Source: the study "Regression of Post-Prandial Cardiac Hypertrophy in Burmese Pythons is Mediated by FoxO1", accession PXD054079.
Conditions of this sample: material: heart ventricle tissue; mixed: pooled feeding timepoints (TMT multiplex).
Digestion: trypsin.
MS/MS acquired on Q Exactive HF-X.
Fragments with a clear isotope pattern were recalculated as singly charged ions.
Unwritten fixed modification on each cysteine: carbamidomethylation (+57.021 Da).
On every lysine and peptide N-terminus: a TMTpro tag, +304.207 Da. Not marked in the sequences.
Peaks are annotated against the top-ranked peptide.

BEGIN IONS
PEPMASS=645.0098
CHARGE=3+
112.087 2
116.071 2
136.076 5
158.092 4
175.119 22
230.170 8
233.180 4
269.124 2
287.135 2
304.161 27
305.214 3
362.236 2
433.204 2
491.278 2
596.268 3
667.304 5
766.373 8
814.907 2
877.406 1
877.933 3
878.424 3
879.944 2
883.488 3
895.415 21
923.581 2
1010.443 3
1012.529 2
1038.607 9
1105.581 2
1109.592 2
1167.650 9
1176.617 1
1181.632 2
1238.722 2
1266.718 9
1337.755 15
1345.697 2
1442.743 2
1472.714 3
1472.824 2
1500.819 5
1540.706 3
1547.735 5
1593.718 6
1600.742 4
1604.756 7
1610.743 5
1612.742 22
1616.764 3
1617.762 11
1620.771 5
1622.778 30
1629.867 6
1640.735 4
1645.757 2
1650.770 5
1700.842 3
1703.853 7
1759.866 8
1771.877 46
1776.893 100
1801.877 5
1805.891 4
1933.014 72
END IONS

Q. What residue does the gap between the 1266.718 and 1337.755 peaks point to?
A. For a gap of 71.037, the match is alanine (A), with residue mass 71.037.

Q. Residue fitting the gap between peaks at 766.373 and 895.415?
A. Spacing 129.042 -> glutamate (E), residue mass 129.043.

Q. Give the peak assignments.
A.
175.119	y1
304.161	y2
433.204	y3
596.268	y4
667.304	y5
766.373	y6
895.415	y7
1010.443	y8
1442.743	y9
362.236	b1
491.278	b2
923.581	b3
1038.607	b4
1167.650	b5
1266.718	b6
1337.755	b7
1500.819	b8
1629.867	b9
158.092	y1-NH3
287.135	y2-NH3
877.406	y7-H2O
1238.722	a6
1472.824	a8
1933.014	p
112.087	imm. R-NH3
136.076	imm. Y
305.214	whole tag

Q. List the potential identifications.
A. GEKDEVAYEER (near certain, 99%)

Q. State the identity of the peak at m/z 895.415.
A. The identity of the m/z 895.415 peak is y7: the last 7 residues (EVAYEER), charge 1+.

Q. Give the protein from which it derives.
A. Heme-binding protein 1 (HEBP1, A0A9F2KVR3), residues 24 to 34.